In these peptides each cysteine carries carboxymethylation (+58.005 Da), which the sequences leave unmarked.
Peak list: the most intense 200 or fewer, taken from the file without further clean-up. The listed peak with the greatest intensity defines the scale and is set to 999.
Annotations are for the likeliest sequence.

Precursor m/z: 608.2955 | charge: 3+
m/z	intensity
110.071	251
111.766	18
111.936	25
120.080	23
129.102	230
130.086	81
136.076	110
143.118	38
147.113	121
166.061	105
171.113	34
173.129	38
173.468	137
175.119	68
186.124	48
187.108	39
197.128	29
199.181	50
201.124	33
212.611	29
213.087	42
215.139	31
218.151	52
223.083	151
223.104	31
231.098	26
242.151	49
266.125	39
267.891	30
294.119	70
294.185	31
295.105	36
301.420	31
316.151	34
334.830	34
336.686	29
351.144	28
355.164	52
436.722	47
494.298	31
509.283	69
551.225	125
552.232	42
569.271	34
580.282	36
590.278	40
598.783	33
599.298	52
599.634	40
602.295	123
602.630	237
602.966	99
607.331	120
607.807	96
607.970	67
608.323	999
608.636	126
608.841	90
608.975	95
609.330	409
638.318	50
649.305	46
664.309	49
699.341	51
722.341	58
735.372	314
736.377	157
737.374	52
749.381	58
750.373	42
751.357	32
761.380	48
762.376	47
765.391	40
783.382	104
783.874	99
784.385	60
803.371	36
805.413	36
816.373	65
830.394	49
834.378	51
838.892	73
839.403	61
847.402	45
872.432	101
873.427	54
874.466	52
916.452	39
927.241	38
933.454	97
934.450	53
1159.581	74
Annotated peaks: 147.113 (y1); 218.151 (y2); 638.318 (y5); 735.372 (y6); 872.432 (y7); 436.722 (y7^2); 1159.581 (y10); 765.391 (y14^2); 166.061 (b1); 223.083 (b2); 294.119 (b3); 351.144 (b4); 551.225 (b6); 664.309 (b7); 803.371 (b15^2); 838.892 (b16^2); 129.102 (y1-18); 130.086 (y1-17); 201.124 (y2-17); 834.378 (b9-18); 933.454 (b10-18); 266.125 (a3); 602.295 (precursor-18^3); 602.630 (precursor-17^3); 355.164 (PEQ internal); 110.071 (immonium H); 136.076 (immonium Y); 552.232 (b6 M+1); 602.966 (precursor-17^3 M+1); 736.377 (y6 M+1); 737.374 (y6 M+2); 934.450 (b10-18 M+1)
Proposed peptide: [Formyl]-HGAGAEISTVHPEQYAK - likely, 80%

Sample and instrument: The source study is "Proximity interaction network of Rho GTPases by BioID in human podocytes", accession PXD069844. Sample from Homo sapiens. Recorded for this sample: material: immortalized podocytes, streptavidin pulldown; treatment: BioID bait Rac1; genotype: nucleotide-free mutant. The proteins had been digested by trypsin. Acquisition was done on Orbitrap Fusion.